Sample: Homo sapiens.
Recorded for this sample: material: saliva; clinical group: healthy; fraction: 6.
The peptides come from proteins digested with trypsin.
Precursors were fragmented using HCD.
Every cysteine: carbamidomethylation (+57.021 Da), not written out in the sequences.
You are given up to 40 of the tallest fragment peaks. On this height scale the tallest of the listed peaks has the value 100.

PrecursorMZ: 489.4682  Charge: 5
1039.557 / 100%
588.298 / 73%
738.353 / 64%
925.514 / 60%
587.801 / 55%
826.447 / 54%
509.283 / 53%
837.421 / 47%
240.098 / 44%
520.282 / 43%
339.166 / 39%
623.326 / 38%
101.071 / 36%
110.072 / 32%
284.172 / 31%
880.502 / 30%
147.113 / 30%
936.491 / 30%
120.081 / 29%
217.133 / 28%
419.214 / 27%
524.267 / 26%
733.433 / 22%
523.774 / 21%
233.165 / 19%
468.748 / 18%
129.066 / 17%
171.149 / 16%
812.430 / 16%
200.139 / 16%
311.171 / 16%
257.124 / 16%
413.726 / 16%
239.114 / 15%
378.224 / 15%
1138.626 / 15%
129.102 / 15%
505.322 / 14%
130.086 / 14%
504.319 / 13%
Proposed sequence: IFIHSLDVNVIQQVVDNPQHK
Confidence: 99%
Elemental formula: C110H175N31O32 | Theoretical neutral mass: 2442.3019 Da | Mass error: +1.1 ppm | Matched intensity: 76% | Protein match: BPI fold-containing family A member 2 (BPIFA2, Q96DR5) | Residues: 222-242 | Measured neutral mass: 2442.305 Da | Residues whose order the peaks leave open: I1-D7, I11-Q13, P18-Q19
Peaks accounted for:
1039.557 → b(9)
588.298 → y(10)-NH3^2+
738.353 → y(6)
925.514 → b(8)
587.801 → y(10)-H2O^2+
826.447 → b(7)
509.283 → y(4)
837.421 → y(7)
520.282 → b(9)^2+
623.326 → y(5)
101.071 → immonium Q
110.072 → immonium H
284.172 → y(2)
147.113 → y(1)
936.491 → y(8)
120.081 → immonium F
419.214 → y(7)^2+
524.267 → y(9)-NH3^2+
523.774 → y(9)-H2O^2+
233.165 → a(2)
468.748 → y(8)^2+
257.124 → int. QQ
413.726 → b(7)^2+
1138.626 → b(10)
129.102 → y(1)-H2O
130.086 → y(1)-NH3